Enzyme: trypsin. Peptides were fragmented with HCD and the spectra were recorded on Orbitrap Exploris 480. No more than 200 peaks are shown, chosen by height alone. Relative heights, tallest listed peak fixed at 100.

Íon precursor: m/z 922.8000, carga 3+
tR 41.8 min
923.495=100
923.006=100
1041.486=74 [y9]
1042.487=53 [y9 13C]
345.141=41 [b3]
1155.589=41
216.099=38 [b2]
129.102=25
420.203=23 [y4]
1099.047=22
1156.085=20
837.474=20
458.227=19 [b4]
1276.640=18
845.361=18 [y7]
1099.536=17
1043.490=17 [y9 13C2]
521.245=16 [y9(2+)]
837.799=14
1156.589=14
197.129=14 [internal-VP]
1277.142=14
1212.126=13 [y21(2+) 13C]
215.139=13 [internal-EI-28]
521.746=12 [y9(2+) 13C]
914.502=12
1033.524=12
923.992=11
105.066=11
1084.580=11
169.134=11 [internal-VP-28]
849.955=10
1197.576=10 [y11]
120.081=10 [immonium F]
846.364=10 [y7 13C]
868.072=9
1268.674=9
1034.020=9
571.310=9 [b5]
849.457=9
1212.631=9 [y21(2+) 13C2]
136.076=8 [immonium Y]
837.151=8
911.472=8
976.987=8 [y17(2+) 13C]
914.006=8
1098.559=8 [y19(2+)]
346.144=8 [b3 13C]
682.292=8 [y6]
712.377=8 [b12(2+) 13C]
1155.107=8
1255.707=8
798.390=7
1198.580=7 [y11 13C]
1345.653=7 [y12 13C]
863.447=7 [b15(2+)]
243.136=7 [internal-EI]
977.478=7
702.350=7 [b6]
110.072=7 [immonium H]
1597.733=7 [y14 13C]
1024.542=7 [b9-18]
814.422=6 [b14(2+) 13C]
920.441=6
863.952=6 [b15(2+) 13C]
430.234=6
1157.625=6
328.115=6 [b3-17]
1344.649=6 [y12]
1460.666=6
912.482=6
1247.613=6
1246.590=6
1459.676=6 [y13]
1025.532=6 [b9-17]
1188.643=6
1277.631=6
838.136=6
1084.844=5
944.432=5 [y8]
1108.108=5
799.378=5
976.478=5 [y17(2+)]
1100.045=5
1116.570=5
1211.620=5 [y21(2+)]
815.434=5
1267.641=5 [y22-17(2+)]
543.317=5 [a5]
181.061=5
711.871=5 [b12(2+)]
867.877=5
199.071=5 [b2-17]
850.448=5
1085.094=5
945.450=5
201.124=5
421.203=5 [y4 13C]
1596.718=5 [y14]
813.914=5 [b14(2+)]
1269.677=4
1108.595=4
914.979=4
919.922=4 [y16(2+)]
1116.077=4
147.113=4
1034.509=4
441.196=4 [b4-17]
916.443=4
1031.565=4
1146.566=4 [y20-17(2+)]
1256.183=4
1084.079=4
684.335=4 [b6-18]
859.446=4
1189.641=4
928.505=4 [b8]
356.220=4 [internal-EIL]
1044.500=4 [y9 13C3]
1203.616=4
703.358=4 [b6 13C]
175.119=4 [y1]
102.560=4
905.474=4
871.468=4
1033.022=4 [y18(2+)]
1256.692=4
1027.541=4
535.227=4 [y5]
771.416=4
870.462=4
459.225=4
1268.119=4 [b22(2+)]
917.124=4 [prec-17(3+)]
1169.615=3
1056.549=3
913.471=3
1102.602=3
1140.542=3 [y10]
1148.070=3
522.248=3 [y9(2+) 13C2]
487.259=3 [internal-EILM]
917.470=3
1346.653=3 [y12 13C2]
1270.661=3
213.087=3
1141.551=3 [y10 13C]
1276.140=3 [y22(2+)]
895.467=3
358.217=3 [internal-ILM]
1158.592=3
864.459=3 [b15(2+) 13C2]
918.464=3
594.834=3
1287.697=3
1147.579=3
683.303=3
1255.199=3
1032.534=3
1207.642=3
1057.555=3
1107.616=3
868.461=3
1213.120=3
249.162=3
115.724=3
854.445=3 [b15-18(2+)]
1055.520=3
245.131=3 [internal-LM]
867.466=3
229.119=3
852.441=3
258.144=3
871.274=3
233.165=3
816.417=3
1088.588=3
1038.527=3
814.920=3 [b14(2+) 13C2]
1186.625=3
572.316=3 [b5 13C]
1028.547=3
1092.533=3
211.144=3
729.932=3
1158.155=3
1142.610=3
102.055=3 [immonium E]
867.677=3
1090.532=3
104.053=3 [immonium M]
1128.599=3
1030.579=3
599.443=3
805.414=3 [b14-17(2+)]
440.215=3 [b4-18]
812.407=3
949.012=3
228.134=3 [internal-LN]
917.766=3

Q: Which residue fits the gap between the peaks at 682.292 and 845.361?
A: Here the gap is 163.069, a match for tyrosine (Y) with its residue mass of 163.063.

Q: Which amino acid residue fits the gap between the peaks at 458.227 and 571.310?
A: Delta = 113.083; match: leucine or isoleucine (L/I) (residue mass 113.084).

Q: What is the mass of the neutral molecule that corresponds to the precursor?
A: A neutral mass of 2765.378 Da follows from (m/z − 1.00728) × 3.

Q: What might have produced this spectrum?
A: SQEILMILNKHDFGVPVYFDGMGR
Match probability: 99%
Lower-ranked matches: n/a

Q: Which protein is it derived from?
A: Rhodopsin-like GPCR superfamily:Beta-lactamase-like (MMP0431, Q6M041, Methanococcus maripaludis), residues 232 to 255.

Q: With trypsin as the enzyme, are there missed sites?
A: 1, located after K10.

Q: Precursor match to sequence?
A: Against the calculated m/z of 922.7963, the error is +4.1 ppm.